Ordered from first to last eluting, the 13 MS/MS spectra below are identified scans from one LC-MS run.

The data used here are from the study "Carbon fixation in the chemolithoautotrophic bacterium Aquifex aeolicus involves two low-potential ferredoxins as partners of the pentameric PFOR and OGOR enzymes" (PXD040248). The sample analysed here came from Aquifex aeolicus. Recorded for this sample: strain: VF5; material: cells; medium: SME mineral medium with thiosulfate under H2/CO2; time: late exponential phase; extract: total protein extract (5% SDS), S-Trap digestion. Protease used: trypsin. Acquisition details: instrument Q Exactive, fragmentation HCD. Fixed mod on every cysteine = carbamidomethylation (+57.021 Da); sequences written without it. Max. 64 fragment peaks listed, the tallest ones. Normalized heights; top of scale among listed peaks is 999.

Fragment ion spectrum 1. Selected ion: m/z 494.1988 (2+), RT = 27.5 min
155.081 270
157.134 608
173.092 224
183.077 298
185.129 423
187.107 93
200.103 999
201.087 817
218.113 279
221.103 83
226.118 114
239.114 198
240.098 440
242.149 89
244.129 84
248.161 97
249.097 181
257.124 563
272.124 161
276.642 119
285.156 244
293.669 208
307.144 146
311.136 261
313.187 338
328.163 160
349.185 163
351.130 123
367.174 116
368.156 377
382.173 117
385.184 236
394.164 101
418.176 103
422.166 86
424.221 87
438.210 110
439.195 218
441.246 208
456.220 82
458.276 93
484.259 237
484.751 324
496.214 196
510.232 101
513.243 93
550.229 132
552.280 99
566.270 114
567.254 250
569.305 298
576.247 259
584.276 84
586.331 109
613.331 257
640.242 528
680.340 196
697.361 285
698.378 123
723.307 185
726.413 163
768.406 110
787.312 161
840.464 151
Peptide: EAFGM[Oxidation]ECK
Chance of being right: 90%
Modified residues: oxidation on M5
Monoisotopic mass: 986.3838 Da
Bonds covered: 3 of 7
From protein: Phosphoenolpyruvate synthase (ppsA, O67899)
Fragment annotation: b2+ at 201.087, y5+ at 640.242, b2-H2O+ at 183.077, y5-CH4SO+ at 576.247, a2+ at 173.092, y6+ at 787.312, y2+ at 307.144, y3-H2O+ at 418.176, y6++ at 394.164
Likely also present: ALQQQQAQA (2+), giving b2+ at 185.129, y2+ at 218.113, b3+ at 313.187, b4+ at 441.246, b5+ at 569.305, b6+ at 697.361, b7+ at 768.406

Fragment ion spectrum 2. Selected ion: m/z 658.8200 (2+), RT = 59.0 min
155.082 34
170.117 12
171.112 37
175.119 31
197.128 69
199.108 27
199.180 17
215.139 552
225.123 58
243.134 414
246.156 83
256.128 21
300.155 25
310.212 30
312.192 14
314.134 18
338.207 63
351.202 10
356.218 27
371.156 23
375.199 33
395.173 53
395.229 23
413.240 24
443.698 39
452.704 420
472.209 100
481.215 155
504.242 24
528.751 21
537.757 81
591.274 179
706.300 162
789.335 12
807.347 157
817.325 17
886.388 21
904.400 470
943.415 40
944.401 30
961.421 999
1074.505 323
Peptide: EIIGPTDSEEAR
Chance of being right: 99%
Modified residues: none
Monoisotopic mass: 1315.6256 Da
Bonds covered: 10 of 11
From protein: Nucleoside diphosphate kinase (ndk, O67528)
Fragment annotation: y9+ at 961.421, a2+ at 215.139, y8+ at 904.400, y8++ at 452.704, b2+ at 243.134, y10+ at 1074.505, y5+ at 591.274, y6+ at 706.300, y7+ at 807.347, y9++ at 481.215, y9-H2O++ at 472.209, y2+ at 246.156, y10++ at 537.757, b3-H2O+ at 338.207, b2-H2O+ at 225.123, y7-H2O++ at 395.173, y9-H2O+ at 943.415, y8-H2O++ at 443.698, int IG at 171.112, int GP at 155.082, y3+ at 375.199, y1+ at 175.119, y9-NH3+ at 944.401, b3+ at 356.218, int PT at 199.108, y4+ at 504.242, b4+ at 413.240, b4-H2O+ at 395.229, int GPTD at 371.156, y10-H2O++ at 528.751, int GPT at 256.128, y8-H2O+ at 886.388, int PTD at 314.134, y7-H2O+ at 789.335

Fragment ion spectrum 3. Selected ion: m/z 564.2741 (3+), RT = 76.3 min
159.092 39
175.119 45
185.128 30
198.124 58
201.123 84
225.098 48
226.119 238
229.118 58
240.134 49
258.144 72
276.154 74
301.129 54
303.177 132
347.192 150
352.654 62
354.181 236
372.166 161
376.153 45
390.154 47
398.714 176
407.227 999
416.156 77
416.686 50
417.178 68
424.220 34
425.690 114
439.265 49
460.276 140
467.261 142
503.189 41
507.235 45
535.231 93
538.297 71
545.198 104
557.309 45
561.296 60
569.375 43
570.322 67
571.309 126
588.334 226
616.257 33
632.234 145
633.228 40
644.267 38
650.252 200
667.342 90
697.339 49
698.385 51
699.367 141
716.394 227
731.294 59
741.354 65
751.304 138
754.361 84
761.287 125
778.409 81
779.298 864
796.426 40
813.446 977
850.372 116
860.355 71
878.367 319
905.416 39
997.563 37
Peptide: FSHYDEVPQQIAEK
Chance of being right: 99%
Modified residues: none
Monoisotopic mass: 1689.7999 Da
Bonds covered: 10 of 13
From protein: Elongation factor G (fusA, O66428)
Fragment annotation: y7++ at 407.227, y7+ at 813.446, b6+ at 779.298, b7+ at 878.367, int PQ at 226.119, y6+ at 716.394, y5+ at 588.334, b5+ at 650.252, y7-NH3++ at 398.714, b3+ at 372.166, y3+ at 347.192, int PQQI at 467.261, y6-NH3+ at 699.367, y4+ at 460.276, a6+ at 751.304, y5-NH3+ at 571.309, b6-H2O+ at 761.287, a7+ at 850.372, int HYDE at 545.198, b4+ at 535.231, int PQQIAE at 667.342, int EV-CO at 201.123, int HYD at 416.156, y2+ at 276.154, y2-H2O+ at 258.144, int PQQIA at 538.297, b7-H2O+ at 860.355, y5-H2O+ at 570.322, int EV at 229.118, int PQ-CO at 198.124, int HY at 301.129, y6-H2O+ at 698.385, int SH at 225.098, b6++ at 390.154, a4+ at 507.235, int SHYD at 503.189, y7-NH3+ at 796.426, int IA at 185.128

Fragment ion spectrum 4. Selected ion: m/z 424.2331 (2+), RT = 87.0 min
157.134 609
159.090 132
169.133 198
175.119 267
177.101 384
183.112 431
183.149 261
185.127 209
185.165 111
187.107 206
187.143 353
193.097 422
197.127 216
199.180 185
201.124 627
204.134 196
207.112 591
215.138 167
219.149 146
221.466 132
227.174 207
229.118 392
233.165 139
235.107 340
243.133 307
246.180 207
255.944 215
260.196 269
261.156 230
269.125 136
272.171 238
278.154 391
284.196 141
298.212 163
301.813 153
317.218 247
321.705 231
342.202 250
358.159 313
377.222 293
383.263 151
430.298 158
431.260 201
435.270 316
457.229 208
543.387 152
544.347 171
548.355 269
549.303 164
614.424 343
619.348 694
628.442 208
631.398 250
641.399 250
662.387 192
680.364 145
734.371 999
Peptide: LDLEVMK
Chance of being right: 95%
Modified residues: none
Monoisotopic mass: 846.4521 Da
Bonds covered: 5 of 6
From protein: Phosphoribosylformylglycinamidine cyclo-ligase (purM, O66968)
Fragment annotation: y6+ at 734.371, y5+ at 619.348, a2+ at 201.124, b2+ at 229.118, y2+ at 278.154, int DLE at 358.159, y3+ at 377.222, b3+ at 342.202, int DLEV at 457.229

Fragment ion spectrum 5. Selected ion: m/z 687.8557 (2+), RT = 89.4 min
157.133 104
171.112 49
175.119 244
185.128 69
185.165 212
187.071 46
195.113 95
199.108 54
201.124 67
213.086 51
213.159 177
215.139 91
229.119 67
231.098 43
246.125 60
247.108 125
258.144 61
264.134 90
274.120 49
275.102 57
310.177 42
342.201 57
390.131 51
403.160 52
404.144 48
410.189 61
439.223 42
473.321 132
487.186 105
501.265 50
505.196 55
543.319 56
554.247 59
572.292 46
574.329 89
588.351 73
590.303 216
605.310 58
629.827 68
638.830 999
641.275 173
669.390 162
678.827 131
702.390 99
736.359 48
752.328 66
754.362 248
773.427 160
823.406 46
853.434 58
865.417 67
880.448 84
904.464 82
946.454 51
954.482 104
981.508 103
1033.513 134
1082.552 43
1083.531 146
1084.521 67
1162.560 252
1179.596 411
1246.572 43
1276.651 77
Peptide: IVEEMAQGLTQR
Chance of being right: 99%
Modified residues: none
Monoisotopic mass: 1373.6973 Da
Bonds covered: 7 of 11
From protein: Probable S-adenosylmethionine synthase (mat, O67275)
Fragment annotation: y10+ at 1162.560, y1+ at 175.119, a2+ at 185.165, b2+ at 213.159, y7+ at 773.427, y9+ at 1033.513, y6+ at 702.390, y5+ at 574.329, y8+ at 904.464, b3+ at 342.201, int EEM at 390.131

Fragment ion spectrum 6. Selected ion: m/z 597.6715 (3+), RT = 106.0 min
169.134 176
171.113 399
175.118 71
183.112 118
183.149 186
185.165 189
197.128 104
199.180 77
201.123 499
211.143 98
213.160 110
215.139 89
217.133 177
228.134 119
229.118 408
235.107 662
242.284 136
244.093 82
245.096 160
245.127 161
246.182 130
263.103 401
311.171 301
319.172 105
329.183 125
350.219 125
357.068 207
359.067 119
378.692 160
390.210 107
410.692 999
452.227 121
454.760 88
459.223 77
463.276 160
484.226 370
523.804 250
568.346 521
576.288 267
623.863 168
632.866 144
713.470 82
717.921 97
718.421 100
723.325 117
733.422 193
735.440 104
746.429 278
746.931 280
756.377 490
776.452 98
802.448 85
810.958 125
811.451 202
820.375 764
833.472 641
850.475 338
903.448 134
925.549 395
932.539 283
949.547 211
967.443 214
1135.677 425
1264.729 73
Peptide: GLEGGIEPLPDRPTLVK
Chance of being right: 99%
Modified residues: none
Monoisotopic mass: 1789.9938 Da
Bonds covered: 8 of 16
From protein: Uncharacterized protein aq_209 (aq_209, O66585)
Fragment annotation: y10++ at 568.346, y10+ at 1135.677, b2+ at 171.113, y8+ at 925.549, y14++ isotope at 746.931, y14++ at 746.429, y11-H2O++ at 623.863, y8++ at 463.276, y11++ at 632.866, y2+ at 246.182, y15++ at 810.958, int GGI at 228.134, y13++ isotope at 718.421, y13++ at 717.921, y8-NH3++ at 454.760, y15-NH3++ at 802.448, int EGG at 244.093, y6+ at 713.470, y11+ at 1264.729

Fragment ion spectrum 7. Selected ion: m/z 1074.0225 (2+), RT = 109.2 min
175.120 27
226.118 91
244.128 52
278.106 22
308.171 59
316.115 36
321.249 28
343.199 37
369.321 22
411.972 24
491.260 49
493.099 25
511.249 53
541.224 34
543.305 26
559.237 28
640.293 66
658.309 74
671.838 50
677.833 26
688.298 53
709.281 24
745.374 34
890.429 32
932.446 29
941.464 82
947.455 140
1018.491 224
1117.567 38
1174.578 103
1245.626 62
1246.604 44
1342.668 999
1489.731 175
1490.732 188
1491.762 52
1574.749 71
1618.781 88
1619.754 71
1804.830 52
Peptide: GSVVDAEFPAGVAGGNVETSQR
Chance of being right: 99%
Modified residues: none
Monoisotopic mass: 2146.0291 Da
Bonds covered: 13 of 21
From protein: N-methylhydantoinase B (hyuB, O67754)
Fragment annotation: y14+ at 1342.668, y10+ at 1018.491, y15+ isotope at 1490.732, y15+ at 1489.731, y9+ at 947.455, y12+ at 1174.578, b3-H2O+ at 226.118, y16+ at 1618.781, b7+ at 658.309, b7-H2O+ at 640.293, y13+ at 1245.626, b6-H2O+ at 511.249, y18+ at 1804.830, b3+ at 244.128, y14++ at 671.838, y4+ at 491.260, y11+ at 1117.567, b4+ at 343.199, int DAE at 316.115, y15++ at 745.374, y8+ at 890.429, y1+ at 175.120

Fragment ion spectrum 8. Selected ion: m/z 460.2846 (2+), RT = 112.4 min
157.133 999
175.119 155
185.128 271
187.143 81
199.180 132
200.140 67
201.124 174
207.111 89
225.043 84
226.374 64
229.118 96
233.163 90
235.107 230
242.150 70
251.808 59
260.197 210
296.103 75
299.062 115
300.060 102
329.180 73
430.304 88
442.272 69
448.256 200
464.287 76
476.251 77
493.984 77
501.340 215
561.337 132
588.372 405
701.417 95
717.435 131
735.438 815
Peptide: ALFSAGLLK
Chance of being right: 99%
Modified residues: none
Monoisotopic mass: 918.5539 Da
Bonds covered: 5 of 8
From protein: Outer membrane efflux protein (aq_699, O66918)
Fragment annotation: a2+ at 157.133, y7+ at 735.438, y6+ at 588.372, b2+ at 185.128, int FS at 235.107, y5+ at 501.340, y2+ at 260.197, y7-H2O+ at 717.435, int FS-CO at 207.111, y4+ at 430.304, int SAGL at 329.180, int AGL at 242.150

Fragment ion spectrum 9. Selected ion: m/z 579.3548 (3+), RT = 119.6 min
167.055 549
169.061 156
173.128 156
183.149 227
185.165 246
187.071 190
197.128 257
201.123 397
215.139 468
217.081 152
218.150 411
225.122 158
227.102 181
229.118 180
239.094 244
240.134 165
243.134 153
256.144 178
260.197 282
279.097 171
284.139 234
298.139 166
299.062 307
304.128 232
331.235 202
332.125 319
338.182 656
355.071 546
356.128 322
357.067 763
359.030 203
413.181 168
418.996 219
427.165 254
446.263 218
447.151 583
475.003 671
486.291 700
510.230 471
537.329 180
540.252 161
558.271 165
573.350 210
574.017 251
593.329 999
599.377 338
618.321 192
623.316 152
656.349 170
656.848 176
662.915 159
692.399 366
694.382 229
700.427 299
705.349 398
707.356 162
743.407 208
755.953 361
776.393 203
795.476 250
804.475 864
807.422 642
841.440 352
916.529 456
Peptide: KPWEIIIRPIITEK
Chance of being right: 90%
Modified residues: none
Monoisotopic mass: 1735.0396 Da
Bonds covered: 5 of 13
From protein: Large ribosomal subunit protein uL23 (rplW, O66433)
Fragment annotation: y13++ at 804.475, y12++ at 755.953, y6+ at 700.427, b13++ at 795.476, parent-H2O+++ at 573.350, y11++ at 662.915
Likely also present: EGYDVFDIAK (2+), giving b2+ at 187.071, y2+ at 218.150, y3+ at 331.235, y4+ at 446.263, y5+ at 593.329, y6+ at 692.399, y7+ at 807.422

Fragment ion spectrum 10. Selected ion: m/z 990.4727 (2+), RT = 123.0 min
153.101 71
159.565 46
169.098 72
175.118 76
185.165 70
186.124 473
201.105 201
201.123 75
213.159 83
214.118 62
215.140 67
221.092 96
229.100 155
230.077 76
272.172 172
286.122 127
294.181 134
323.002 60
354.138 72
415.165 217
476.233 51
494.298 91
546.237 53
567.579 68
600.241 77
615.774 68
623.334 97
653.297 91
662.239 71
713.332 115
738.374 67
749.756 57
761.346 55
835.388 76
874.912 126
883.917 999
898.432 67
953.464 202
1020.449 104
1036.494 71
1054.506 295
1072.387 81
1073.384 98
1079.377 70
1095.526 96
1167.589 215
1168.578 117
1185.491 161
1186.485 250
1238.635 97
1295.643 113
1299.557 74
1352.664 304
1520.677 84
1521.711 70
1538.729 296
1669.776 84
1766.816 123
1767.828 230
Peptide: NVPMGEGGALTTNDESLFK
Chance of being right: 99%
Modified residues: none
Monoisotopic mass: 1978.9306 Da
Bonds covered: 13 of 18
From protein: Transcriptional regulator (DegT/DnrJ/Eryc1 family) (degT, O67617)
Fragment annotation: y17++ at 883.917, a2+ at 186.124, y13+ at 1352.664, y15+ at 1538.729, y9+ at 1054.506, y17+ isotope at 1767.828, int PMGE at 415.165, y10+ at 1167.589, y8+ at 953.464, int PM-CO at 201.105, int PM at 229.100, y2+ at 294.181, int PMG at 286.122, y17-H2O++ at 874.912, y17+ at 1766.816, y12+ at 1295.643, y11+ at 1238.635, y5+ at 623.334, y4+ at 494.298, y16+ at 1669.776, y16++ at 835.388, int ND at 230.077, int SL at 201.123, y9-H2O+ at 1036.494, y15-NH3+ at 1521.711, y6+ at 738.374, int LT at 215.140, b2+ at 214.118, y15-NH3++ at 761.346

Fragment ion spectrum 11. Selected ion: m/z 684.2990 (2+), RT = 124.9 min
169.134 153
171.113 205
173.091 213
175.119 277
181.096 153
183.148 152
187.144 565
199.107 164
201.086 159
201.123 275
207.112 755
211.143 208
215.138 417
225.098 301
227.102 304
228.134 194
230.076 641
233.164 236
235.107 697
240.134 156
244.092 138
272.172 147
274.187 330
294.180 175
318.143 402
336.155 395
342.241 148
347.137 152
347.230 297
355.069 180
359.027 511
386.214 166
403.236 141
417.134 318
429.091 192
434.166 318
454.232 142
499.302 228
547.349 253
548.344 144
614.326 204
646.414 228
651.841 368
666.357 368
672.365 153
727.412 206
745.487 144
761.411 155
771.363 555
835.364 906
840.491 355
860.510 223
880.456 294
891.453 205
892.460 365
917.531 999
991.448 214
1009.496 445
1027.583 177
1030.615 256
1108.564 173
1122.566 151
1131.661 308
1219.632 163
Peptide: DNFGVPEEWM[Oxidation]K
Chance of being right: 90%
Modified residues: oxidation on M10
Monoisotopic mass: 1366.5864 Da
Bonds covered: 4 of 10
From protein: Gamma-glutamyl phosphate reductase (proA, O67166)
Fragment annotation: y6+ at 835.364, b2+ at 230.076, y6-CH4SO+ at 771.363, b4-NH3+ at 417.134, b4+ at 434.166, y8+ at 991.448
Likely also present: YATLGDVVTVTVK (2+), giving b2+ at 235.107, b3+ at 336.155, y3+ at 347.230, y5+ at 547.349, y6+ at 646.414, y7+ at 745.487, y8+ at 860.510, y9+ at 917.531, y10+ at 1030.615, y11+ at 1131.661

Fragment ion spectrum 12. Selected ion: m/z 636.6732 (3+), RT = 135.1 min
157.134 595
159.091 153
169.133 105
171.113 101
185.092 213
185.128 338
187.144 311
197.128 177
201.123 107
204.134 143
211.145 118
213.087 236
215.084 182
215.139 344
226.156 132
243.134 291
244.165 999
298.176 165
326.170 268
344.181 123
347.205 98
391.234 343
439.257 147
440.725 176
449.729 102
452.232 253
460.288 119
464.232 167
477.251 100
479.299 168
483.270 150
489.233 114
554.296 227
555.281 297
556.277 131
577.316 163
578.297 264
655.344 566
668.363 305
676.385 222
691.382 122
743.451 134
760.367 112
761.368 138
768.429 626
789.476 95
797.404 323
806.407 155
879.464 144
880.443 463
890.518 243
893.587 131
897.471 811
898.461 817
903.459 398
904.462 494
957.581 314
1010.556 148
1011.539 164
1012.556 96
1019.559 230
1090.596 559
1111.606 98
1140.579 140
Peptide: DDKPVLETIEITYFPK
Chance of being right: 99%
Modified residues: none
Monoisotopic mass: 1906.9928 Da
Bonds covered: 10 of 15
From protein: HupH hydrogenase expression protein C-terminal domain-containing protein (aq_669, O66900)
Fragment annotation: y2+ at 244.165, b8+ at 898.461, y7+ at 897.471, y6+ at 768.429, y5+ at 655.344, b8-H2O+ at 880.443, int TI at 215.139, y3+ at 391.234, b7+ at 797.404, int TI-CO at 187.144, b6+ at 668.363, b5+ at 555.281, int LE at 243.134, b6-NH3++ at 326.170, y4+ at 554.296, int PV at 197.128, b8-H2O++ at 440.725, b9+ at 1011.539, y8+ at 1010.556, int PVLE at 439.257, y7-H2O+ at 879.464, b10+ at 1140.579, y2-H2O+ at 226.156, int LET at 344.181, int PV-CO at 169.133, b8++ at 449.729, y9+ at 1111.606
Likely also present: GGAQELFGIEPDITCLGK (3+), giving y2+ at 204.134, y4+ at 477.251, b6+ at 556.277, y5+ at 578.297, y6+ at 691.382, b8+ at 760.367, y7+ at 806.407, y8+ at 903.459

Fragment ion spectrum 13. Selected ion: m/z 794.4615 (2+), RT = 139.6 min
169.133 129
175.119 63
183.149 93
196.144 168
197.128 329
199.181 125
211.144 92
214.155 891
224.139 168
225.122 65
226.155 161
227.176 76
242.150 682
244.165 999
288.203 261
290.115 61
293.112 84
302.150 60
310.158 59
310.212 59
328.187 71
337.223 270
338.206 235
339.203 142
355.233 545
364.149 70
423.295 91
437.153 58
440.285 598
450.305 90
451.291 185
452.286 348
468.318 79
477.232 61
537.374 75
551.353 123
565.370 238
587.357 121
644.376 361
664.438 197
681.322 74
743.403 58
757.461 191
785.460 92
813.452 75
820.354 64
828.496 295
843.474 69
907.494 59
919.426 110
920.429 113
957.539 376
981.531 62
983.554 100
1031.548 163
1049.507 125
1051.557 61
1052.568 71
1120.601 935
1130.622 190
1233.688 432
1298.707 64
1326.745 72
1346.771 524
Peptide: QILIYEALGFPVPK
Chance of being right: 99%
Modified residues: none
Monoisotopic mass: 1586.9072 Da
Bonds covered: 10 of 13
From protein: Glutamate--tRNA ligase (gltX, O67271)
Fragment annotation: y2+ at 244.165, y10+ at 1120.601, a2+ at 214.155, b2+ at 242.150, y4+ at 440.285, b3+ at 355.233, y12+ at 1346.771, y11+ at 1233.688, y9+ at 957.539, y6+ at 644.376, int PV at 197.128, y8+ at 828.496, b3-H2O+ at 337.223, b3-NH3+ at 338.206, y7+ at 757.461, b10-H2O+ at 1130.622, b4-NH3+ at 451.291, b2-H2O+ at 224.139, y2-H2O+ at 226.155, int PV-CO at 169.133, int IL-CO at 199.181, y5+ at 587.357, b9-H2O+ at 983.554, parent-H2O++ at 785.460, b4-H2O+ at 450.305, int YE at 293.112, b4+ at 468.318, int IL at 227.176, b7-H2O+ at 813.452, b12-H2O+ at 1326.745, int YEA at 364.149, b2-NH3+ at 225.122, int IYEA at 477.232, int GFP at 302.150, b6-NH3+ at 743.403